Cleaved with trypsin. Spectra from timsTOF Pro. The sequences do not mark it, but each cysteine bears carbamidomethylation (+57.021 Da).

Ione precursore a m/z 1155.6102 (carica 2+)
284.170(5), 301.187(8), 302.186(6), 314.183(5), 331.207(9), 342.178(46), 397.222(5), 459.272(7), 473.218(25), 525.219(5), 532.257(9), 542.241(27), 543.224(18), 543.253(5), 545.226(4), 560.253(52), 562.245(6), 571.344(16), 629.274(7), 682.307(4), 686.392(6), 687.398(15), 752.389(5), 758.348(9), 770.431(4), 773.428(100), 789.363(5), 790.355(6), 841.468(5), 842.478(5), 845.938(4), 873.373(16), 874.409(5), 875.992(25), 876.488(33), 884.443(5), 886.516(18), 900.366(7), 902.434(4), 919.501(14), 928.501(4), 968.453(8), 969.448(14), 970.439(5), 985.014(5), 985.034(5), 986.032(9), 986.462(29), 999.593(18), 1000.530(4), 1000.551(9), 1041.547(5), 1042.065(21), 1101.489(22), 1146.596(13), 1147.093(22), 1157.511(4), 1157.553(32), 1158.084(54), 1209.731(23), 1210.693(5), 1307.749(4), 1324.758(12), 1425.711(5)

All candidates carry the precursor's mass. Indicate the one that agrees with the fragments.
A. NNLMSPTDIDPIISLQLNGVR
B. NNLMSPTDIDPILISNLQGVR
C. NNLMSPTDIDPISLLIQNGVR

Choice B (NNLMSPTDIDPILISNLQGVR). How many b and y ions does each candidate match? 17 for A, 19 for B and 16 for C.

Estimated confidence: 99%
What each peak is: a3 (314.18) | y3 (331.21) | b3 (342.18) | y4 (459.27) | b4 (473.22) | a5 (532.26) | b5-H2O (542.24) | b5-NH3 (543.22) | b5 (560.25) | y6 (686.39) | b7 (758.35) | y7 (773.43) | b8 (873.37) | y16^2 (875.99) | y16^2 M+1 (876.49) | y8 (886.52) | y17^2 (919.50) | b9-H2O (968.45) | b9-NH3 (969.45) | y18^2 (985.03) | b9 (986.46) | y9 (999.59) | y19^2 (1041.55) | b10 (1101.49) | prec-H2O^2 (1146.60) | prec-NH3^2 (1147.09) | y11 (1209.73) | y12-NH3 (1307.75) | y12 (1324.76)